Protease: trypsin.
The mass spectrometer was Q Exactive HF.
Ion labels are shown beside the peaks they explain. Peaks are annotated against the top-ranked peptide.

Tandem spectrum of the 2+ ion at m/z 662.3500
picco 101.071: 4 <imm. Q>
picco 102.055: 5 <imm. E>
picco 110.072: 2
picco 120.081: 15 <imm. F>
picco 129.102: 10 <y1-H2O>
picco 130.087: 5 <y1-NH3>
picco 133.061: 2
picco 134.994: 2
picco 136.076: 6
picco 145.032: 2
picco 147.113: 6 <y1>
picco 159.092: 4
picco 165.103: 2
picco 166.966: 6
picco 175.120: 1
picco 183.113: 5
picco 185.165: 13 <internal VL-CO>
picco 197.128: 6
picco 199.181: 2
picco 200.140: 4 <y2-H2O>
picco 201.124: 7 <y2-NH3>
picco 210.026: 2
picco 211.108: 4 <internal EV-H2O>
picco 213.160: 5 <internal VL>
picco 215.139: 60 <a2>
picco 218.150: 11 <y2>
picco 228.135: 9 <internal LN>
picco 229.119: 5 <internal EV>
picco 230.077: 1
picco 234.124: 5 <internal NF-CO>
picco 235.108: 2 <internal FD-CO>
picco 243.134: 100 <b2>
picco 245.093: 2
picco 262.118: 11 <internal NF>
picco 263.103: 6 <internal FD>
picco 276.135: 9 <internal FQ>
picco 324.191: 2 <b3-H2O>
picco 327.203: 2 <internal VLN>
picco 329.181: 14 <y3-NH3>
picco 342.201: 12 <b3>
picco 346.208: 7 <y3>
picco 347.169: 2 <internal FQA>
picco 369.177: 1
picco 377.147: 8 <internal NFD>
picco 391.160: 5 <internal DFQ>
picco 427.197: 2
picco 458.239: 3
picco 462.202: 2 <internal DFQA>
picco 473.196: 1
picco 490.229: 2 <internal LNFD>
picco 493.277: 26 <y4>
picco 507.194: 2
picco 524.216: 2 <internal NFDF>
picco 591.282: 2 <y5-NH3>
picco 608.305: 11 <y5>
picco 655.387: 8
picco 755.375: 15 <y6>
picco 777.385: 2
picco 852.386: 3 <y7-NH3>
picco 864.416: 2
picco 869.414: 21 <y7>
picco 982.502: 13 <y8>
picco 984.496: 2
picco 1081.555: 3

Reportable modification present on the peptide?
Negative.

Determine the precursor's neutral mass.
The value is 1322.685 Da, the product of (m/z − 1.00728) and 2.

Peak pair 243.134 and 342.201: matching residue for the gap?
A gap of 99.067 fits valine (V), residue mass 99.068.

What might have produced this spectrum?
LEVLNFDFQAK
Posterior probability: 99%

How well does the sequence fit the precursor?
Calculated m/z 662.3508 implies an error of -1.2 ppm.

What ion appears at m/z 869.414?
The peak at m/z 869.414 belongs to y7, i.e. the last 7 residues (NFDFQAK), charge 1+.